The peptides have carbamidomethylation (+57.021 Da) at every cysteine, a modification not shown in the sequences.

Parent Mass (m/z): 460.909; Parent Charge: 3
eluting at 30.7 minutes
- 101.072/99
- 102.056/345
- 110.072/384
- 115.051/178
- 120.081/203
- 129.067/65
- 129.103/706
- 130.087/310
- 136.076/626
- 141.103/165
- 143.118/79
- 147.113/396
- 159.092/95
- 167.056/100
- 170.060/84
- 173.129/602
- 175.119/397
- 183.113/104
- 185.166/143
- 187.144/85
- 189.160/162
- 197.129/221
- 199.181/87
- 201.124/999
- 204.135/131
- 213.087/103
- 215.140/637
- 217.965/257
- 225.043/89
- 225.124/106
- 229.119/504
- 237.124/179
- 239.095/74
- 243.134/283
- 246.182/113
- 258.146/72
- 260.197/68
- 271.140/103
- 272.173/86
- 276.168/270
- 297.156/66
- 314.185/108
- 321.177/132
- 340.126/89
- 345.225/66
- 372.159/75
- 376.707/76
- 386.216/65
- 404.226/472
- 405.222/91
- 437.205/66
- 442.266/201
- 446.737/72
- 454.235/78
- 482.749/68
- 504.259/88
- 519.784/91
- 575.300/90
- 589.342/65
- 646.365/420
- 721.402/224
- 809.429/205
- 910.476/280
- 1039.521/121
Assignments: 175.119 = y1 +R, 276.168 = y2 +T, 404.226 = y3 +Q, 646.365 = y4 +K(+114.04), 809.429 = y5 +Y, 405.222 = y5^2, 910.476 = y6 +T, 1039.521 = y7 +E, 229.119 = b2 +VE, 386.216 = y3-H2O, 446.737 = y6-H2O^2, 201.124 = a2, 101.072 = imm(Q), 102.056 = imm(E), 136.076 = imm(Y)
Best match: VELETYK(+114.04)QTR (prob. 99%)
Mods: a diglycine remnant of ubiquitin on K7 | Molecular formula: C59H97N17O21 | Monoisotopic mass: 1379.7045 Da | Backbone bonds with an ion: 8 of 9 | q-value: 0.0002 | Protein match: RUN and FYVE domain-containing protein 1 (RUFY1, Q96T51) | Residues: 384-393 | Observed mass: 1379.705 Da

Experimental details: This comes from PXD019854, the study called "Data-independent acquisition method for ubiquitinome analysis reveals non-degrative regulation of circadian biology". The sample originates from Homo sapiens. Protease for the digest: trypsin. MS/MS on Q Exactive, fragmentation by HCD.